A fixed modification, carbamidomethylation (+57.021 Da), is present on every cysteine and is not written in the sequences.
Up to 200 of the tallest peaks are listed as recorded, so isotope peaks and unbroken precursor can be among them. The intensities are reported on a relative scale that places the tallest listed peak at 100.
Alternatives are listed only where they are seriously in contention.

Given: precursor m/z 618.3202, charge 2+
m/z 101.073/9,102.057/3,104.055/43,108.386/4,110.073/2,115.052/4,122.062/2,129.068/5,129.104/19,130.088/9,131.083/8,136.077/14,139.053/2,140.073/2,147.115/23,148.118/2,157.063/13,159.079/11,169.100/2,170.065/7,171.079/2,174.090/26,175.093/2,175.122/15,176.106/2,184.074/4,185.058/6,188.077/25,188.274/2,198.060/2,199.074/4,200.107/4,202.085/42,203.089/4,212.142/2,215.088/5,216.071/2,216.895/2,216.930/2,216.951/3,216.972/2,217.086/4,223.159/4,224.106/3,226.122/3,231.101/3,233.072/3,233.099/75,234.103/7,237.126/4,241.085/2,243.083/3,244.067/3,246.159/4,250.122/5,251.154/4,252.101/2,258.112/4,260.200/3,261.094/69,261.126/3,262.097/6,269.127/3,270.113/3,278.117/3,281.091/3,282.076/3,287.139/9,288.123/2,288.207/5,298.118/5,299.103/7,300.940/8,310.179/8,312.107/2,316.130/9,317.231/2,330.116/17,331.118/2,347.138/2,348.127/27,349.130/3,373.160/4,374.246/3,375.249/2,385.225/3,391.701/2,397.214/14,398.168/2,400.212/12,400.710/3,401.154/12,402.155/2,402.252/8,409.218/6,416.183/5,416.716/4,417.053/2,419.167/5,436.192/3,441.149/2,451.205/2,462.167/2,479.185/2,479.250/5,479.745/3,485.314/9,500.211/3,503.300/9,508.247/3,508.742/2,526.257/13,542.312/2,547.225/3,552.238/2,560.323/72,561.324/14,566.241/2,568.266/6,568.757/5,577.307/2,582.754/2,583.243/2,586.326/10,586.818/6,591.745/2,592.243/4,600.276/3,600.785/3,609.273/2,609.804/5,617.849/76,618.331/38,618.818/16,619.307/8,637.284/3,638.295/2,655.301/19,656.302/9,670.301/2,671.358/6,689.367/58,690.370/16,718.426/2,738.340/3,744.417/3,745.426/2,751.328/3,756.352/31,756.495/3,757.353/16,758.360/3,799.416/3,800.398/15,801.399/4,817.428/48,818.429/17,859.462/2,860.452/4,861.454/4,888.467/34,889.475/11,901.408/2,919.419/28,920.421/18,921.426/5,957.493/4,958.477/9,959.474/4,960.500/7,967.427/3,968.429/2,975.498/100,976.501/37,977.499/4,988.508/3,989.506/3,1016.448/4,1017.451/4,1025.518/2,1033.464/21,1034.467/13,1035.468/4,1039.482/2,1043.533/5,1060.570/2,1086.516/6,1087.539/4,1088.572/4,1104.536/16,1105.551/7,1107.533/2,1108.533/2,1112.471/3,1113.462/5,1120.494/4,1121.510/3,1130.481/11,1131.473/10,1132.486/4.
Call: KMSEM(ox)QPQLK
Chance of being right: 85%
Also possible: none found
Modifications: oxidation on M5 | Molecular formula: C51H90N14O17S2 | Share of listed intensity explained: 6% | Source protein: Membrane protein insertase YidC (yidC, A0AAW9JVY3) | Organism: Carnobacterium maltaromaticum | Measured neutral mass: 1234.626 Da
Interpreted peaks:
- 104.055: Imm-M
- 130.088: y1-NH3
- 147.115: y1
- 148.118: y1 isotope
- 260.200: y2
- 479.745: y8-H2O++
- 485.314: y4
- 609.804: precursor-NH3++
- 958.477: y8-H2O
- 959.474: y8-H2O isotope
- 1107.533: y9
- 1108.533: y9 isotope

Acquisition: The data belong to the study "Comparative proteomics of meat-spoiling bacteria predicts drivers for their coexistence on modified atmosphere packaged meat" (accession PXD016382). Recorded for this sample: material: bacterial cells; medium: meat simulation medium; time: exponential growth phase. Protein digestion was performed with trypsin. MS2 spectra: HCD, acquired on Q Exactive HF-X.